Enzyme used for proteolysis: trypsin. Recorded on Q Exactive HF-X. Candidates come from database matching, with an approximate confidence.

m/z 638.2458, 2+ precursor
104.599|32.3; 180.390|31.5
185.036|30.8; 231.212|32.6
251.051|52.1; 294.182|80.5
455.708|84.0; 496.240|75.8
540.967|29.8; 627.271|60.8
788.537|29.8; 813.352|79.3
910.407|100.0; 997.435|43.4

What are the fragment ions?
y7 910.407 | y7++ 455.708 | y2 294.182 | y6 813.352 | y4 496.240 | y5 627.271 | a2 251.051 | y8 997.435

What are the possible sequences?
EC[+45.9877]SPWMSDFK (confidence 99%)

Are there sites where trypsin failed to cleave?
Count: 0.

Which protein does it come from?
DNA-dependent protein kinase catalytic subunit (PRKDC, P78527), residues 3682 to 3691.

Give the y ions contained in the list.
y2, y4, y5, y6, y7 and y8.